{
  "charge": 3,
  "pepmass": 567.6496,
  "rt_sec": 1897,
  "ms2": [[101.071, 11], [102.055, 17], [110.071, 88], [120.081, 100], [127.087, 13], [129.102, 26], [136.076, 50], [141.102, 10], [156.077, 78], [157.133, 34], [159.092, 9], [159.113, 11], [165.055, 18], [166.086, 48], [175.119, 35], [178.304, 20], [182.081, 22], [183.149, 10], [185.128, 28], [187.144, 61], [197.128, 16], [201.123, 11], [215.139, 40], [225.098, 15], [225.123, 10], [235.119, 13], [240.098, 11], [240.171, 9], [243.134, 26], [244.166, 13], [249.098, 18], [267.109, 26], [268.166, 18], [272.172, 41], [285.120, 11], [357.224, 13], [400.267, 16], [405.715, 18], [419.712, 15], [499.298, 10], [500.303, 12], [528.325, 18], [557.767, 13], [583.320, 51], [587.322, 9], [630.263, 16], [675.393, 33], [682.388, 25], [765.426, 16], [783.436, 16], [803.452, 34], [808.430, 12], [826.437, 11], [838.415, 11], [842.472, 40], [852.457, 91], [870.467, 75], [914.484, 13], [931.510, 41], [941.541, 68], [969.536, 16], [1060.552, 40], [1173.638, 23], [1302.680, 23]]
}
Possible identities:
1. LATIELEQQFQKPR: secure, 99%
Molecular formula: C76H125N21O23; Theoretical neutral mass: 1699.9257 Da; Precursor mass error: +0.7 ppm; Share of listed intensity explained: 29%; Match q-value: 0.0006; Protein match: Collagen IV NC1 domain-containing protein (O3P69_006572, A0AAW0U336); Protein positions: 105-118; Neutral mass: 1699.927 Da
Matched peaks: 175.119 is y1 | 272.172 is y2 | 400.267 is y3 | 528.325 is y4 | 675.393 is y5 | 803.452 is y6 | 931.510 is y7 | 1060.552 is y8 | 587.322 is y9^2 | 1302.680 is y10 | 185.128 is b2 | 914.484 is y7-17 | 268.166 is b3-18 | 157.133 is a2 | 101.071 is imm Q | 102.055 is imm E | 120.081 is imm F

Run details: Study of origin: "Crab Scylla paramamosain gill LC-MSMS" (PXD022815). Sample organism: Scylla paramamosain. Protease: trypsin. The spectra come from Orbitrap Fusion Lumos, and fragmentation was by HCD.